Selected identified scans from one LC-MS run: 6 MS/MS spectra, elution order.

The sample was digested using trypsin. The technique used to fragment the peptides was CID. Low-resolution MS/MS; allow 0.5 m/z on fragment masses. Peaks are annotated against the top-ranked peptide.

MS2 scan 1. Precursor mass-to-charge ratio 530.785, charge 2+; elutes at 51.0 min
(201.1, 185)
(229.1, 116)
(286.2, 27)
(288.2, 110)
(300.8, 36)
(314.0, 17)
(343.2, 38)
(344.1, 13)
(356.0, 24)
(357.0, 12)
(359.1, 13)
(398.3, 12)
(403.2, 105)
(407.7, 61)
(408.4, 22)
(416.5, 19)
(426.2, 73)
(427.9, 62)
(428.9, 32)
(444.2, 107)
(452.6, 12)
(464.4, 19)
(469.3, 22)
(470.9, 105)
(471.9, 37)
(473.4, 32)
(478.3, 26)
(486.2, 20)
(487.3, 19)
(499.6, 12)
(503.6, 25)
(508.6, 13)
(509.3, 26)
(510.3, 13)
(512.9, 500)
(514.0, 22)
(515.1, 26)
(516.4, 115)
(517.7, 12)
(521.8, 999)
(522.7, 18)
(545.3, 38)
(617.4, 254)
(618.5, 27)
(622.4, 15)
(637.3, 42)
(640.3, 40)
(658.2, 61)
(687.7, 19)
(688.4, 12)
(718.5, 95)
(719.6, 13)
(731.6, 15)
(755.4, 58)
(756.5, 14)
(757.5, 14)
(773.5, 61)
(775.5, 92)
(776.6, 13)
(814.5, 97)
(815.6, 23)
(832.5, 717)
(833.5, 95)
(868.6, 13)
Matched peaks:
a2+: 201.1
b2+: 229.1
b3+: 286.2
y2+: 288.2
b4+: 343.2
y3+: 403.2
b5-H2O+: 426.2
b5+: 444.2
y9++: 473.4
y4+: 516.4
parent-H2O++: 521.8
b6+: 545.3
y5+: 617.4
y5+ 13C: 618.5
b7-H2O+: 640.3
b7+: 658.2
y6+: 718.5
y6+ 13C: 719.6
b8-H2O+: 755.4
b8-H2O+ 13C: 756.5
b8+: 773.5
y7+: 775.5
y7+ 13C: 776.6
y8-H2O+: 814.5
y8+: 832.5
y8+ 13C: 833.5
Candidate sequences: {"DLGGTTIDLR": "99%"}

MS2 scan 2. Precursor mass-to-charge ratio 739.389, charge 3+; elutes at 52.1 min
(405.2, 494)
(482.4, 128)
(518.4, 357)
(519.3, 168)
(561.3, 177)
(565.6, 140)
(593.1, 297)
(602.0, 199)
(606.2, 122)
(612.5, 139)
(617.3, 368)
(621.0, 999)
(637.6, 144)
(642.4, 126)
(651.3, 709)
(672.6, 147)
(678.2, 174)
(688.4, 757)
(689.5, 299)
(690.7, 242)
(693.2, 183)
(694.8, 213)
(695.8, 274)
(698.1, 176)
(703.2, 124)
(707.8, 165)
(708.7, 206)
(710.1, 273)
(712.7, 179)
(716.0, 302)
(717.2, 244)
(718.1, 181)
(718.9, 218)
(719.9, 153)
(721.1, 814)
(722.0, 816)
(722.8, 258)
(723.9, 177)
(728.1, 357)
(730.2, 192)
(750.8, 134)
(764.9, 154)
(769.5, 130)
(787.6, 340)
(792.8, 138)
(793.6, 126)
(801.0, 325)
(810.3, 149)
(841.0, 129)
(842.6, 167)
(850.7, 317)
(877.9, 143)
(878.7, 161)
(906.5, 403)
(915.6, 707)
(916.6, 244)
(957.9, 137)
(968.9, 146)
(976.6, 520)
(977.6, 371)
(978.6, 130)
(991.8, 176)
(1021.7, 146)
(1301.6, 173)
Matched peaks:
y3+: 405.2
y4+: 518.4
b12++: 602.0
y5+: 617.3
y11++: 621.0
b13-H2O++: 642.4
b13++: 651.3
y6+: 688.4
y6+ 13C: 689.5
y13++: 693.2
b15++: 764.9
y7-H2O+: 769.5
y7+: 787.6
b17-H2O++: 841.0
y17++: 877.9
b18++: 906.5
y8+: 915.6
y8+ 13C: 916.6
b10+: 976.6
b10+ 13C: 977.6
y19++: 991.8
b20++: 1021.7
b13+: 1301.6
Candidate sequences: {"YAVKPGDTGSPEVQVAVLTER": "99%"}

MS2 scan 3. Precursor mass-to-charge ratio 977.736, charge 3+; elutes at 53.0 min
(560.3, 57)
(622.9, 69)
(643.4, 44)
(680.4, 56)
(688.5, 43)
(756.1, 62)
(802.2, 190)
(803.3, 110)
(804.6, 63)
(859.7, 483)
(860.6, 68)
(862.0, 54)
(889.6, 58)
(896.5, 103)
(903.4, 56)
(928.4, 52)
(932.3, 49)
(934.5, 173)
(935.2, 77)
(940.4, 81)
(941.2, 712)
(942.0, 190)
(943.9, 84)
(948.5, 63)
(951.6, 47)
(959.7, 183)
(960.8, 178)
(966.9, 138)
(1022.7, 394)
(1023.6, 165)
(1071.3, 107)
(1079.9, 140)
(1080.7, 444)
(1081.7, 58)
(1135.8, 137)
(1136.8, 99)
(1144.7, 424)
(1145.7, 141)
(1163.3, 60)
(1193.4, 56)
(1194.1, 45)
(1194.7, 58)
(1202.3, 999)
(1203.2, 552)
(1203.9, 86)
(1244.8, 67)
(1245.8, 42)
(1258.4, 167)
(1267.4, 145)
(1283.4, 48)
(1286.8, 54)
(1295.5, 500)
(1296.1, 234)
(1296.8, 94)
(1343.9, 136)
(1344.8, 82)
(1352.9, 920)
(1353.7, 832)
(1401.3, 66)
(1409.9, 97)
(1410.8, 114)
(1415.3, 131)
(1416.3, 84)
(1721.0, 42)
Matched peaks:
y6+: 560.3
y11++: 622.9
y12++: 680.4
y7+: 688.5
y14++: 802.2
y15++: 859.7
y16++: 941.2
y9-H2O+: 948.5
y17++: 1022.7
y18++: 1079.9
y19++: 1144.7
y20++: 1202.3
y11+: 1244.8
y11+ 13C: 1245.8
y22++: 1295.5
y23-H2O++ or y23-NH3++: 1343.9
y23++: 1352.9
y24++: 1409.9
Candidate sequences: {"LNDGEDEDYYDNEDDYYDKGTAALK": "99%"}

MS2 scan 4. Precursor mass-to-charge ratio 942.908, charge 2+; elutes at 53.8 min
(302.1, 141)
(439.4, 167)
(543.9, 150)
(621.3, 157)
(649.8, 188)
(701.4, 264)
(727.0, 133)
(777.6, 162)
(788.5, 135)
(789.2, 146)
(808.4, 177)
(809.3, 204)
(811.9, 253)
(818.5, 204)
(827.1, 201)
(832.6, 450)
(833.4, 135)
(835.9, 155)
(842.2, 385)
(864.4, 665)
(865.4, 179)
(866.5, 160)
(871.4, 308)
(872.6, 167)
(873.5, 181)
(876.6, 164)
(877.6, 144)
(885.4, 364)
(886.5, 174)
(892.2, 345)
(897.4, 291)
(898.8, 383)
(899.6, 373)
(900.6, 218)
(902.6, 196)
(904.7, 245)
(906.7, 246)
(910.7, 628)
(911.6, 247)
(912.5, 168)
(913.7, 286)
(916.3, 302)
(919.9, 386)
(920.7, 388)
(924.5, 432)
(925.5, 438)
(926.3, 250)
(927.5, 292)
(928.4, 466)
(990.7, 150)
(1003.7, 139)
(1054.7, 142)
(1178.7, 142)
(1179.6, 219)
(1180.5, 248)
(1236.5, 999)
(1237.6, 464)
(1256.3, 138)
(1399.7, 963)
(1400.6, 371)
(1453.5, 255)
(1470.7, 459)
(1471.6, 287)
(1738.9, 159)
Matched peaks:
y3+: 439.4
a6+: 621.3
y5+: 701.4
y12-H2O++: 727.0
y14++: 842.2
y6+: 864.4
y6+ 13C: 865.4
y9+: 1179.6
y10+: 1236.5
y10+ 13C: 1237.6
y11+: 1399.7
y11+ 13C: 1400.6
y12+: 1470.7
y12+ 13C: 1471.6
b15+: 1738.9
Candidate sequences: {"TTVLAYGDEAYDM(+15.99)YEK": "90%"}

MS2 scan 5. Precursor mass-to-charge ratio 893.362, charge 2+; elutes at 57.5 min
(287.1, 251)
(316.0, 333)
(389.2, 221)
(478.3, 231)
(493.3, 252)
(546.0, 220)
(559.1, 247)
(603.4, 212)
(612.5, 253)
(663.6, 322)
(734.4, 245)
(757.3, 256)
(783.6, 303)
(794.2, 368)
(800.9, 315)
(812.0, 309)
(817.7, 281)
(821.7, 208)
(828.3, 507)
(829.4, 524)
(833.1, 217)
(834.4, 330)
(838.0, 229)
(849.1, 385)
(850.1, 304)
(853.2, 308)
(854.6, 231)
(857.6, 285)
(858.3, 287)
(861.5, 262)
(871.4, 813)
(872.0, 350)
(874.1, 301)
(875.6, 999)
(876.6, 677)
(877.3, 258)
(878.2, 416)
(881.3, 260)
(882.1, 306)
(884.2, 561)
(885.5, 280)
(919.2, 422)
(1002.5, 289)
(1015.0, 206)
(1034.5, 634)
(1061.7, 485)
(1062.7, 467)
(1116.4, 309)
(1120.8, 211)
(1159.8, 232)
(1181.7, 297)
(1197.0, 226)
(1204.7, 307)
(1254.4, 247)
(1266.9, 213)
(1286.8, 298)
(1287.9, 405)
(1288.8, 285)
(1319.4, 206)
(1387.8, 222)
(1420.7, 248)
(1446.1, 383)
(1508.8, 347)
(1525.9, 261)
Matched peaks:
y4+: 478.3
b7-H2O+: 734.4
y14++: 828.3
parent-H2O++: 884.2
y7+: 919.2
a9+: 1002.5
y8+: 1034.5
y10+: 1204.7
y11+: 1319.4
y12+: 1420.7
Candidate sequences: {"MFSTDGIDYDYSEDK": "90%"}

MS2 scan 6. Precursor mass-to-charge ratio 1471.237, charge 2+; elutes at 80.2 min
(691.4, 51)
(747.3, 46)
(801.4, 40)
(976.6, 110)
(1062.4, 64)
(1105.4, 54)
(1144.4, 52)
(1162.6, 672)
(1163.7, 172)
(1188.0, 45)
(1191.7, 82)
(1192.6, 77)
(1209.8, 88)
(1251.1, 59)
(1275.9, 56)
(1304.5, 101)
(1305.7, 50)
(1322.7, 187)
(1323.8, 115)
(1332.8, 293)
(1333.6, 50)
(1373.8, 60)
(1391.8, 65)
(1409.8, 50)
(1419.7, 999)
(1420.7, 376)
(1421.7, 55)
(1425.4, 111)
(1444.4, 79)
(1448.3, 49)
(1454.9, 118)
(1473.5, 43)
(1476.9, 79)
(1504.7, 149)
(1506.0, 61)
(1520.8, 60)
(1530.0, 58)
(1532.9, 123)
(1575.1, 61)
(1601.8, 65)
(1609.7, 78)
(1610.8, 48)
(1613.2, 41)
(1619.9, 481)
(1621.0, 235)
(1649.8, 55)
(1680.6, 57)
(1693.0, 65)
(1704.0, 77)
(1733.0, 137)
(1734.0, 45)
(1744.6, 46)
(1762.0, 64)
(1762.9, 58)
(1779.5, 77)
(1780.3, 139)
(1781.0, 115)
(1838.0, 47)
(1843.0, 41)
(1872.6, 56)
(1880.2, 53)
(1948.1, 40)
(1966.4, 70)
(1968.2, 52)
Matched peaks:
y6+: 691.4
b6+: 747.3
y9+: 976.6
b9+: 1062.4
y11+: 1162.6
y11+ 13C: 1163.7
b10-H2O+: 1191.7
b10+: 1209.8
y12+: 1275.9
b11-H2O+: 1304.5
b11+: 1322.7
b11+ 13C: 1323.8
y13+: 1332.8
y13+ 13C: 1333.6
b12-H2O+: 1391.8
b12+: 1409.8
y14+: 1419.7
y14+ 13C: 1420.7
b13-H2O+: 1504.7
b13-NH3+: 1506.0
y15+: 1532.9
y16-H2O+: 1601.8
b14+: 1609.7
b14+ 13C: 1610.8
y16+: 1619.9
y16+ 13C: 1621.0
b15-NH3+: 1649.8
y17+: 1733.0
y17+ 13C: 1734.0
b16-H2O+: 1762.0
b16+: 1780.3
y18+: 1880.2
b18-H2O+: 1948.1
Candidate sequences: {"DLQQVYLDSFLSISGIGEGDITETVNK": "90%"}